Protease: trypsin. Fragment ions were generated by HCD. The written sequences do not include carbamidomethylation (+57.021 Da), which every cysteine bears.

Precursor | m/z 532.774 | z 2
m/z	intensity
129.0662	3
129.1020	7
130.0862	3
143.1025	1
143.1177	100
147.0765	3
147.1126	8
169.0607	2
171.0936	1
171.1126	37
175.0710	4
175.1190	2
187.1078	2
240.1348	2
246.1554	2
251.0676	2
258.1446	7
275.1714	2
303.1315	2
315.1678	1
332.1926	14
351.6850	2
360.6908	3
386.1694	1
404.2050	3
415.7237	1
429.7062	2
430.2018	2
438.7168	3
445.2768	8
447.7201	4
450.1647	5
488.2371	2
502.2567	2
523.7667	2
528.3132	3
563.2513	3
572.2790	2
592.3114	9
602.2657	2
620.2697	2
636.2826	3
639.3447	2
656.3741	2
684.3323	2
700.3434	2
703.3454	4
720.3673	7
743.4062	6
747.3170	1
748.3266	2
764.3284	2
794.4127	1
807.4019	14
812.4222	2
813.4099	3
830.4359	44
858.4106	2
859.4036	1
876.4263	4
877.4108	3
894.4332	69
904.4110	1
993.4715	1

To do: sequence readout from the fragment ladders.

Precursor (2+) at m/z 532.774: neutral mass 1063.533 Da.

We read the y series from the C-terminus, starting from water plus a proton (19.018):
y1 147.1126: +128.0948 = K
y2 275.1714: +128.0588 = Q
y3 332.1926: +57.0212 = G
y4 445.2768: +113.0842 = L/I
y5 592.3114: +147.0346 = M(+15.99)
y6 720.3673: +128.0559 = Q
y7 807.4019: +87.0346 = S
y8 894.4332: +87.0313 = S
Interval from the last y ion to the full peptide (MH+): 170.11 = a gap (could be A + V, or G + L/I, in either order)

Reading the b ions from the N-terminus, with a proton (1.007) as the start:
b2 171.1126: +170.1053 = a gap (could be A + V, or G + L/I, in either order)
b3 258.1446: +87.0320 = S
b ion 620.2697: +362.1251 = residues not identified by this step

From these steps alone: <170.1053>SSQM(+15.99)LGQK. Each L may be isoleucine.

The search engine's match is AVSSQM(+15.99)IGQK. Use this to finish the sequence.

The gap of 170.1053 is AV, calculated 170.106.
Total: 1063.533 Da calculated, 1063.533 Da from the precursor.

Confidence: 0.99
Annotated peaks: {"a2+": 143.1177, "y8+": 894.4332, "y8-CH4SO+": 830.4359, "b2+": 171.1126, "y7+": 807.4019, "y3+": 332.1926, "y5+": 592.3114, "y1+": 147.1126, "y4+": 445.2768, "y6+": 720.3673, "y1-H2O+": 129.1020, "b3+": 258.1446, "y7-CH4SO+": 743.4062, "int SSQM(+15.99)": 450.1647, "y8++": 447.7201, "y8-H2O+": 876.4263, "y6-NH3+": 703.3454, "int SS": 175.0710, "y8-NH3+": 877.4108, "y6++": 360.6908, "int SS-CO": 147.0765, "y1-NH3+": 130.0862, "y7++": 404.2050, "y8-H2O++": 438.7168, "y5-CH4SO+": 528.3132, "int VS": 187.1078, "int SSQ": 303.1315, "y6-CH4SO+": 656.3741, "b6+": 620.2697, "precursor-H2O++": 523.7667, "b6-H2O+": 602.2657, "b3-H2O+": 240.1348, "y2+": 275.1714, "y8-CH4SO++": 415.7237, "y3-NH3+": 315.1678}